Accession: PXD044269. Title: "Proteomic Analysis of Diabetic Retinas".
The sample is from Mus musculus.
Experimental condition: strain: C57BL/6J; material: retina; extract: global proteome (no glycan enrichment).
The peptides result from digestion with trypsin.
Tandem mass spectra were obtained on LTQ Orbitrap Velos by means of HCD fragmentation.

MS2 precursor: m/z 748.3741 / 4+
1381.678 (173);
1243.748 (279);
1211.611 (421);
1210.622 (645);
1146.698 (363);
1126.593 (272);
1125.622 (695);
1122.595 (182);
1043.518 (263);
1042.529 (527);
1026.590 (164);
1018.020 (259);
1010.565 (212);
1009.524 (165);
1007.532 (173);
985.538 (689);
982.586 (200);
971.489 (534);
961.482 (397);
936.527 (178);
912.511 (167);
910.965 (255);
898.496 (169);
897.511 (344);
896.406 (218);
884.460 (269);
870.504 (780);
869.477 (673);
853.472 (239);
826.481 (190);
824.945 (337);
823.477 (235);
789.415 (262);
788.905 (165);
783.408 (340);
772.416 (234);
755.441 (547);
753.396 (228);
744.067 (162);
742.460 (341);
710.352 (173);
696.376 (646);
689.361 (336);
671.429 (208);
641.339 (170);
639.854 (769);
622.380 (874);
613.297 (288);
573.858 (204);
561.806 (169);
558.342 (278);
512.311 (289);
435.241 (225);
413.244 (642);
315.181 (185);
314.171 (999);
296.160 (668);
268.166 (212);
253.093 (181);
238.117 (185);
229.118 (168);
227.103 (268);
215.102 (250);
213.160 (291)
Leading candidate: [+42.0106]-ATVVVEATEPEPSGSIGNPAASTSPSLSHR
How sure: 90%
Other possibilities: n/a
Share of listed intensity explained: 28%; Cleavages seen: 12 of 29; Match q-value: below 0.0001; Protein's organism: Mus musculus; Order not fixed by the main ion series: A1-T2, A7-I16, G17-N18, P19-A20, P25-R30
Fragment annotation:
y(6) 696.376
y(7) 783.408
y(8) 884.460
y(9) 971.489
y(10) 1042.529
y(12) 1210.622
y(14) 1381.678
b(2) 215.102
b(3) 314.171
b(4) 413.244
b(5) 512.311
b(6) 641.339
b(3)-H2O 296.160